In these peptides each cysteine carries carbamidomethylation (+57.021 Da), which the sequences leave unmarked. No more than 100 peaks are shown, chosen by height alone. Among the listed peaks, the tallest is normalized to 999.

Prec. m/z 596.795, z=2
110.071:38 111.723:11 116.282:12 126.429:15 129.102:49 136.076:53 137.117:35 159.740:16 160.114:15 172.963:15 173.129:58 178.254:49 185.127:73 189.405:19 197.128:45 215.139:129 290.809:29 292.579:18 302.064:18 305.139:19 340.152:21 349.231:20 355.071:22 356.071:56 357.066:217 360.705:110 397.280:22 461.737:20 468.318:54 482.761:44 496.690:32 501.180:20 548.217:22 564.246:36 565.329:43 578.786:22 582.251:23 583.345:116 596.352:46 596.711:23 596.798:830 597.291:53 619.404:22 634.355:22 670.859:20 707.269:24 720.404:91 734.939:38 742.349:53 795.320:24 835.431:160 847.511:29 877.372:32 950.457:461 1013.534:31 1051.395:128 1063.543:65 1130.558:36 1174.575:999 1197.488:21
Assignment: EIDDHDAVLR(+10) 0.99
PTMs: a heavy SILAC label on R10
Molecular formula: C43[13C]6H79N11[15N]4O19
Calculated monoisotopic mass: 1191.5759 Da
Protein match: Beta-galactoside alpha-2,6-sialyltransferase 1 (ST6GAL1, P15907)
Position in protein: 201-210
Organism: Homo sapiens
Ions assigned:
m/z 110.071: immonium H
m/z 185.127: y1
m/z 215.139: a2
m/z 340.152: b3-H2O
m/z 360.705: y6(2+)
m/z 397.280: y3
m/z 468.318: y4
m/z 565.329: y5-H2O
m/z 583.345: y5
m/z 596.798: parent(2+)
m/z 707.269: b6-H2O
m/z 720.404: y6
m/z 835.431: y7
m/z 877.372: b8-H2O
m/z 950.457: y8
m/z 1063.543: y9

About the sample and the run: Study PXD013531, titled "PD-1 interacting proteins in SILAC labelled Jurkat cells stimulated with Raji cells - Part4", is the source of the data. Sample origin: Homo sapiens. Recorded for this sample: strain: Jurkat T cells with heavy-labelled Raji B cells; material: PD-1-OST affinity-purified complexes from cell lysate; extract: Strep-Tactin affinity purification. Peptides were produced with trypsin as the protease. Acquisition was done on Orbitrap Fusion Lumos. Where isotope peaks gave a fragment's charge, it was converted to its singly charged m/z.